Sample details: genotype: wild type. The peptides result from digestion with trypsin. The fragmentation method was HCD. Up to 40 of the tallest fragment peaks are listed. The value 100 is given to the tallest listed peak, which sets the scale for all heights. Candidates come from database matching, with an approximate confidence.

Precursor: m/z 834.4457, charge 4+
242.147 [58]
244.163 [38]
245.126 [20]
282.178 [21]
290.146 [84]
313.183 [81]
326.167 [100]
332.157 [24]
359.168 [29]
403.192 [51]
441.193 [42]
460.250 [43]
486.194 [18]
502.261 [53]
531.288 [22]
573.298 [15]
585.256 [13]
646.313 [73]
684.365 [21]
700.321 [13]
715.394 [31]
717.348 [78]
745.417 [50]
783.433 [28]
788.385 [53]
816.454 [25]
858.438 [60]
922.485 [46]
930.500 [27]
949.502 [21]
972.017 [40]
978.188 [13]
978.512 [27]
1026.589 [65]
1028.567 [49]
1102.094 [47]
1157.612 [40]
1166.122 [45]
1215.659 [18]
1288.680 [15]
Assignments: {"290.15": "b3", "858.44": "y15++", "1028.57": "y18++", "1102.09": "y19++", "922.49": "y16++", "1166.12": "y20++", "1157.61": "y20-NH3++", "972.02": "y17++", "715.39": "y12++", "359.17": "PFN internal", "1215.66": "y21++"}
Proposed peptides:
1. AFAISGPFNVQFLVKGNDVLVIEC[+57.0215]NLRASR, fairly confident
Modifications: carbamidomethylation on C24 | Calculated mass: 3333.7656 Da | Share of listed intensity explained: 31% | Bonds covered: 9 of 29 | Neutral mass: 3333.754 Da | Residues whose order the peaks leave open: A1-A3, I4-N9, G16-D18, V19-R30